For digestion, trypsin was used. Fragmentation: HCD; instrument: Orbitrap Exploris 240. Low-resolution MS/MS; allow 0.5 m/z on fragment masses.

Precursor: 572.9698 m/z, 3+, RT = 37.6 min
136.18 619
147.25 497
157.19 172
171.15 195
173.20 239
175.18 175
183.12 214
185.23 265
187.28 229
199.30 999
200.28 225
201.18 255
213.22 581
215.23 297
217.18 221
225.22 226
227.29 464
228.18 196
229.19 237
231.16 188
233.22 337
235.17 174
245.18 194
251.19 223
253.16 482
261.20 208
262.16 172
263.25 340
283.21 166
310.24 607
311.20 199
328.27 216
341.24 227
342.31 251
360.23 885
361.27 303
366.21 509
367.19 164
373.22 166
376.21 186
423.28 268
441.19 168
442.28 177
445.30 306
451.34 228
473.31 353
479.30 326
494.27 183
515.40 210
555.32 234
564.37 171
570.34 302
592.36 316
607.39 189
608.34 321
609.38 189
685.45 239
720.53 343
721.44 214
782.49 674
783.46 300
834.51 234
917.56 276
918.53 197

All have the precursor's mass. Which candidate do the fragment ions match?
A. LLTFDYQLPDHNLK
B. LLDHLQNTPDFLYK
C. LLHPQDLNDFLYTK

Candidate B, LLDHLQNTPDFLYK.

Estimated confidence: 99%
Ions assigned:
147.25  y1
310.24  y2
423.28  y3
570.34  y4
685.45  y5
782.49  y6
442.28  y7++
227.29  b2
342.31  b3
479.30  b4
592.36  b5
720.53  b6
834.51  b7
917.56  b8-H2O
199.30  a2
451.34  a4
564.37  a5
136.18  imm(Y)
783.46  y6 iso1
918.53  b8-H2O iso1